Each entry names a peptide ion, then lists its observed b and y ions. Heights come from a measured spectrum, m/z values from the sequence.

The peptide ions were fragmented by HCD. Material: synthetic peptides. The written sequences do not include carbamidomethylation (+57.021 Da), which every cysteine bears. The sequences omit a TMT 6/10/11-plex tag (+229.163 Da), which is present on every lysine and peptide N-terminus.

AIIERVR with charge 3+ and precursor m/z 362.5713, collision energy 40
785.50,2.0 (y6)
672.42,7.0 (y5)
559.33,5.0 (y4)
527.38,8.0 (b3)
430.29,3.0 (y3)
414.29,54.0 (b2)
406.76,2.0 (b5^2)
393.25,10.0 (y6^2)
336.71,6.0 (y5^2)
301.21,100.0 (b1)
280.17,2.0 (y4^2)
274.19,19.0 (y2)
215.65,11.0 (y3^2)
175.12,51.0 (y1)

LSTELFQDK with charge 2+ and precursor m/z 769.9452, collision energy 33
1196.64,10.0 (y8)
1163.61,15.0 (b8)
1109.60,4.0 (y7)
1048.59,4.0 (b7)
1008.56,4.0 (y6)
920.53,7.0 (b6)
879.51,8.0 (y5)
773.46,15.0 (b5)
766.43,15.0 (y4)
660.38,22.0 (b4)
619.36,13.0 (y3)
531.33,8.0 (b3)
491.30,14.0 (y2)
430.29,17.0 (b2)
376.28,100.0 (y1)
343.25,42.0 (b1)

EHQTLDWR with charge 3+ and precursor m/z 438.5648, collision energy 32
818.42,3.0 (y6)
725.38,1.0 (b4)
690.36,22.0 (y5)
624.33,5.0 (b3)
589.31,14.0 (y4)
496.27,55.0 (b2)
478.24,1.0 (y7^2)
477.25,8.0 (b6^2)
476.23,18.0 (y3)
363.19,15.0 (b4^2)
361.20,100.0 (y2)
359.21,32.0 (b1)
312.67,25.0 (b3^2)
248.64,12.0 (b2^2)
175.12,16.0 (y1)

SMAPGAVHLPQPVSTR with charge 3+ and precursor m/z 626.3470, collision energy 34
1093.60,1.0 (b9)
1034.57,4.0 (y9)
980.52,3.0 (b8)
897.52,14.0 (y8)
843.46,57.0 (b7)
784.43,100.0 (y7)
744.39,27.0 (b6)
687.38,3.0 (y6)
679.88,1.0 (y13^2)
673.35,6.0 (b5)
659.86,2.0 (b11^2)
559.32,13.0 (y5)
547.30,14.0 (b9^2)
519.28,10.0 (b3)
517.79,4.0 (y9^2)
490.76,62.0 (b8^2)
449.26,1.0 (y8^2)
448.24,2.0 (b2)
392.72,4.0 (y7^2)
363.20,1.0 (y3)
175.12,3.0 (y1)

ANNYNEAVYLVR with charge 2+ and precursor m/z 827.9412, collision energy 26
1480.76,49.0 (b11)
1381.69,24.0 (b10)
1354.68,52.0 (y11)
1268.61,35.0 (b9)
1240.63,24.0 (y10)
1126.59,24.0 (y9)
1105.55,64.0 (b8)
1006.48,39.0 (b7)
963.53,25.0 (y8)
935.44,48.0 (b6)
849.48,5.0 (y7)
806.40,31.0 (b5)
720.44,49.0 (y6)
692.36,26.0 (b4)
550.33,18.0 (y4)
529.29,21.0 (b3)
415.25,21.0 (b2)
387.27,11.0 (y3)
301.21,57.0 (b1)
274.19,8.0 (y2)
175.12,100.0 (y1)

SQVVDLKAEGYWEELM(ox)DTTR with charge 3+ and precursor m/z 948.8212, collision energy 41
1047.05,6.0 (b14^2)
982.53,11.0 (b13^2)
871.51,18.0 (b6)
824.97,17.0 (b11^2)
758.42,80.0 (b5)
743.44,17.0 (b10^2)
714.93,21.0 (b9^2)
650.41,12.0 (b8^2)
643.40,28.0 (b4)
614.89,24.0 (b7^2)
544.33,53.0 (b3)
492.24,19.0 (y4)
445.26,78.0 (b2)
377.21,100.0 (y3)
317.20,47.0 (b1)
276.17,29.0 (y2)
175.12,68.0 (y1)

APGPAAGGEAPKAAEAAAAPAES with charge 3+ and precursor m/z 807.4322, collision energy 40
1009.56,14.0 (b19^2)
1008.53,17.0 (b10)
974.04,32.0 (b18^2)
938.52,54.0 (b17^2)
937.49,18.0 (b9)
903.00,47.0 (b16^2)
867.48,49.0 (b15^2)
808.45,12.0 (b8)
802.96,22.0 (b14^2)
767.44,22.0 (b13^2)
751.43,16.0 (b7)
731.92,24.0 (b12^2)
694.41,32.0 (b6)
623.37,43.0 (b5)
474.22,13.0 (y5)
455.28,32.0 (b3)
403.18,91.0 (y4)
398.26,6.0 (b2)
306.13,9.0 (y3)
301.21,100.0 (b1)
235.09,13.0 (y2)
106.05,7.0 (y1)

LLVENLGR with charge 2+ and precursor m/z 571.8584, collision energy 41
911.58,6.0 (b6)
800.46,52.0 (y7)
798.49,65.0 (b5)
687.38,30.0 (y6)
684.45,77.0 (b4)
588.31,19.0 (y5)
555.41,76.0 (b3)
459.27,57.0 (y4)
456.34,100.0 (b2)
345.22,16.0 (y3)
343.25,89.0 (b1)
232.14,18.0 (y2)
175.12,91.0 (y1)

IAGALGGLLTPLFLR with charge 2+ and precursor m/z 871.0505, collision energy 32
1566.98,5.0 (b14)
1453.90,3.0 (b13)
1398.85,61.0 (y14)
1327.81,32.0 (y13)
1306.83,4.0 (b12)
1270.79,10.0 (y12)
1199.75,23.0 (y11)
1096.69,32.0 (b10)
1086.67,44.0 (y10)
1029.65,12.0 (y9)
995.65,23.0 (b9)
972.62,5.0 (y8)
882.56,26.0 (b8)
859.54,14.0 (y7)
769.48,20.0 (b7)
746.46,14.0 (y6)
712.46,17.0 (b6)
655.43,45.0 (b5)
645.41,27.0 (y5)
548.36,2.0 (y4)
542.35,57.0 (b4)
471.31,29.0 (b3)
435.27,5.0 (y3)
414.29,56.0 (b2)
343.25,100.0 (b1)
288.20,6.0 (y2)
175.12,41.0 (y1)

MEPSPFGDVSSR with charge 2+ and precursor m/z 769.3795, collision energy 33
1363.64,5.0 (b11)
1276.61,3.0 (b10)
1189.58,6.0 (b9)
1177.55,16.0 (y11)
1090.51,48.0 (b8)
1048.51,75.0 (y10)
975.48,4.0 (b7)
951.45,4.0 (y9)
918.46,6.0 (b6)
864.42,14.0 (y8)
767.37,2.0 (y7)
674.34,29.0 (b4)
620.30,5.0 (y6)
587.31,5.0 (b3)
563.28,3.0 (y5)
490.25,100.0 (b2)
448.25,97.0 (y4)
432.71,2.0 (y8^2)
361.21,40.0 (b1)
349.18,6.0 (y3)
262.15,4.0 (y2)
175.12,16.0 (y1)

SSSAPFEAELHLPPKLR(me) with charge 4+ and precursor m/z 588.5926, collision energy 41
1248.63,2.0 (b10)
1135.55,5.0 (b9)
1103.73,4.0 (y7)
1006.50,4.0 (b8)
966.67,9.0 (y6)
935.47,8.0 (b7)
853.58,59.0 (y5)
847.00,2.0 (y12^2)
806.42,13.0 (b6)
773.47,4.0 (y11^2)
756.53,6.0 (y4)
708.95,2.0 (y10^2)
693.35,2.0 (b11^2)
673.43,2.0 (y9^2)
659.36,2.0 (b5)
608.91,4.0 (y8^2)
562.30,100.0 (b4)
552.37,12.0 (y7^2)
491.27,34.0 (b3)
483.84,18.0 (y6^2)
427.29,59.0 (y5^2)
406.27,2.0 (y8^3)
404.23,7.0 (b2)
378.77,4.0 (y4^2)
368.58,3.0 (y7^3)
317.20,3.0 (b1)
302.22,1.0 (y2)
189.13,14.0 (y1)